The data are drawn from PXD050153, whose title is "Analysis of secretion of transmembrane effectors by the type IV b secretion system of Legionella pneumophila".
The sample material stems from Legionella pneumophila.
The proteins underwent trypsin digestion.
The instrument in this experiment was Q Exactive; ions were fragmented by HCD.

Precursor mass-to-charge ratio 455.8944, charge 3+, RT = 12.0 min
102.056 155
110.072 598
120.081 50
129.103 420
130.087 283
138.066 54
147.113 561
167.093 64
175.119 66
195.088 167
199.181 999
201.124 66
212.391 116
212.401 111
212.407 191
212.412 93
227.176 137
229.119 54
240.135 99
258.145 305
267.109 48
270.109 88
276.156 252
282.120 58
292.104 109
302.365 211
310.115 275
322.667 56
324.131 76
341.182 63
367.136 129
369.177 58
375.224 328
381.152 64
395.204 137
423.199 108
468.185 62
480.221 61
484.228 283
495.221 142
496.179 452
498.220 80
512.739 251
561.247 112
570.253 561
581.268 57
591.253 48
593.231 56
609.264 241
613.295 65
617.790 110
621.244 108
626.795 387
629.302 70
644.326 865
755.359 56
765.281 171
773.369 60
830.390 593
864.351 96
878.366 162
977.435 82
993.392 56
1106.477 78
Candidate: IIN[Deamidated]GHGEPGDVEK (99%)
Mods: deamidation on N3 | Chemical formula: C58H92N16O22 | Precursor mass error: +3.0 ppm | Share of listed intensity explained: 72% | Cleavages seen: 10 of 12 | Measured neutral mass: 1364.661 Da
Assignments: y1+ at 147.113, y2+ at 276.156, y3+ at 375.224, y6+ at 644.326, y6++ at 322.667, y7+ at 773.369, y8+ at 830.390, y9++ at 484.228, y10++ at 512.739, y11++ at 570.253, y12++ at 626.795, b2+ at 227.176, y1-H2O+ at 129.103, y1-NH3+ at 130.087, y2-H2O+ at 258.145, y7-H2O+ at 755.359, y11-H2O++ at 561.247, y12-H2O++ at 617.790, a2+ at 199.181, GH-CO internal at 167.093, GH internal at 195.088, IN[Deamidated]-CO internal at 201.124, IN[Deamidated] internal at 229.119, PGD internal at 270.109, N[Deamidated]GH internal at 310.115, HGE internal at 324.131, N[Deamidated]GHG internal at 367.136, PGDV internal at 369.177, GHGE internal at 381.152, IN[Deamidated]GH internal at 423.199, PGDVE internal at 498.220, immonium E at 102.056, immonium H at 110.072